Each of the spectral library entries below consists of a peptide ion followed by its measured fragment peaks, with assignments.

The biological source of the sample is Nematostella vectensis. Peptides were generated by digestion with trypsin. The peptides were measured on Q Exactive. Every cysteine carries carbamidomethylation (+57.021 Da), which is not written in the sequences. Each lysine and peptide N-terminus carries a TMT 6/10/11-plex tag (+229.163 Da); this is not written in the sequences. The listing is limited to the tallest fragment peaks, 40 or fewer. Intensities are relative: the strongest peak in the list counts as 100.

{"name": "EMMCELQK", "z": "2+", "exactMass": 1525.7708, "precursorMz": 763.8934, "productMz": [110.071,133.043,136.075,140.047,158.136,175.118,176.159,188.159,230.169,248.180,331.216,359.211,376.274,430.250,462.256,487.307,490.252,504.332,593.297,617.416,621.292,731.917,746.458,753.326,781.322,882.367,906.488,910.364,995.453,1023.449,1037.529,1123.515,1151.506,1168.570,1169.512,1297.609,1351.622,1368.648,1369.643,1508.753], "i": [20,5,4,13,6,7,17,12,100,6,19,46,37,4,8,5,25,22,5,17,19,5,11,6,10,9,13,33,6,21,14,5,19,18,7,12,10,33,97,5], "ion": ["","C(cam) immonium","","","","","","","whole tag","","a1","b1","y1","","a2","y2-NH3","b2","y2","a3","y3","b3","","y4","a4","b4","a5","y5","b5","a6","b6","y6","a7","b7","y7","","","","","",""]}
ID confidence: 99%

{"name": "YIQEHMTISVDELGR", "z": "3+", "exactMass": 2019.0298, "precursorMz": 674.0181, "productMz": [101.071,102.055,104.053,110.071,136.075,158.092,175.118,215.113,221.102,230.169,235.118,245.076,267.107,269.105,272.170,345.223,393.232,474.265,506.281,506.317,589.292,605.349,634.374,688.360,720.376,735.420,763.415,854.470,872.479,888.475,900.474,989.521,1031.516,1114.550,1120.563,1132.561,1370.720,1471.767,1549.775,1697.861], "i": [3,6,5,100,10,4,11,3,5,7,4,4,3,4,5,9,9,16,13,12,6,5,21,4,3,10,47,4,25,13,49,24,6,11,12,5,12,3,21,8], "ion": ["Q immonium","E immonium","M immonium","H immonium","Y immonium","y1-NH3","y1","y2-NH3","","whole tag","","int(DE)","int(EH)","int(HM)","","y3","b1","y4","","b2","y5","","b3","y6","","a4","b4","","a5","y8","b5","y9","b6","b7-H2O","y10","b7","","","",""]}
ID confidence: 99%

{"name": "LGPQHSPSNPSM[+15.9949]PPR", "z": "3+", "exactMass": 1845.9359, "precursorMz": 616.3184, "productMz": [110.071,157.097,175.118,179.092,185.091,225.097,230.169,279.133,281.123,299.133,315.258,343.252,350.675,352.196,369.223,400.274,514.353,552.310,597.389,624.382,625.384,636.343,700.341,717.420,734.448,750.386,762.442,803.470,814.383,821.479,831.463,837.417,849.474,901.415,934.470,998.468,1021.501,1129.588,1764.926,1828.921], "i": [100,6,7,4,7,9,12,6,4,5,3,9,3,9,11,17,10,6,18,4,73,23,14,5,19,6,30,6,3,13,6,8,28,5,47,13,10,4,7,4], "ion": ["H immonium","int(SP-CO)","y1","","int(SP)","int(HS)","whole tag","","int(PSN-H2O)","int(PSN)","a1","b1","y6²⁺","y3-NH3","y3","b2","","","a4","","b4","y6-CH4SO","y6","","a5","y7-CH4SO","b5","","y7","a6","b6-H2O","y8-CH4SO","b6","y8","y9-CH4SO","y9","y10-CH4SO","b9-H2O","",""]}
ID confidence: 99%

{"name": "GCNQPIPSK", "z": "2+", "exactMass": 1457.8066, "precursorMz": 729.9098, "productMz": [143.081,158.135,171.076,176.159,188.159,230.169,242.113,287.190,331.217,376.275,419.226,433.296,447.221,463.306,496.922,533.269,560.359,561.263,562.337,578.290,610.645,633.375,661.326,673.441,689.322,690.397,720.903,770.494,786.372,803.444,871.463,881.526,899.457,1084.434,1229.653,1283.665,1300.689,1301.693,1302.570,1441.784], "i": [5,5,10,11,7,59,4,8,4,34,5,11,8,5,5,6,100,19,6,12,3,4,24,5,50,5,4,32,12,10,21,4,32,8,4,4,10,34,18,20], "ion": ["","","","","","whole tag","","b1","","y1","a2","","b2","y2","","a3","y3","b3","","","","","a4","y4","b4","","precursor-H2O²⁺","y5","b5","","a6","y6-NH3","b6","","","","","","",""]}
ID confidence: 99%